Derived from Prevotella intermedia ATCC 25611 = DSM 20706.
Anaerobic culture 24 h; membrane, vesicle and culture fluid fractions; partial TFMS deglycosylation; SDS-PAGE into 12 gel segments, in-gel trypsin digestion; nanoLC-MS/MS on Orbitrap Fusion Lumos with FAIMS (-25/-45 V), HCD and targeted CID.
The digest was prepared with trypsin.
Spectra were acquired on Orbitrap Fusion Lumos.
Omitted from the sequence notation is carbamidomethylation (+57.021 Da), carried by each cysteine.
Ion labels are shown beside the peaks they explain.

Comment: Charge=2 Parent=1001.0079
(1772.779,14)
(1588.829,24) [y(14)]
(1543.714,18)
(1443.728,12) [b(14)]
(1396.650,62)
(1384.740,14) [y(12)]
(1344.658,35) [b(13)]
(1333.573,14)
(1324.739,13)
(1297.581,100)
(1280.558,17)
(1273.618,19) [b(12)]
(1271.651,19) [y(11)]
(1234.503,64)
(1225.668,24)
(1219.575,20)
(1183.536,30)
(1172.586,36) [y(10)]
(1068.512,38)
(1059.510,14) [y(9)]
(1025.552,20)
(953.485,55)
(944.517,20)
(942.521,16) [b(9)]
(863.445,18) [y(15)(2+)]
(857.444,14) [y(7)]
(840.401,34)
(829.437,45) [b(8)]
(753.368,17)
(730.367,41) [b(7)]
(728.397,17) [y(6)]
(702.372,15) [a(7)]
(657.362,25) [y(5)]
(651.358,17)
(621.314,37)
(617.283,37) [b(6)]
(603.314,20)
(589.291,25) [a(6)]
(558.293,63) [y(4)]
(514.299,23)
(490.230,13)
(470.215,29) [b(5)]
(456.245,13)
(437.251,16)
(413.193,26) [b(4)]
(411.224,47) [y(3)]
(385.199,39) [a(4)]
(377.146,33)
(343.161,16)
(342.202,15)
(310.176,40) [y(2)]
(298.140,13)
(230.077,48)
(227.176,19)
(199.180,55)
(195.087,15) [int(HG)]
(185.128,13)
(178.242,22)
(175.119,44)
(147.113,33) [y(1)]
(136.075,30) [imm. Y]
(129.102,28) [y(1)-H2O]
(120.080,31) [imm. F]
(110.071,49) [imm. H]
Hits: {"GFAHGFLVLSDEAVFTYK": "confident, 99%"}
Modifications: none | Elemental formula: C96H137N21O26 | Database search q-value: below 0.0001 | Neutral mass: 2000.001 Da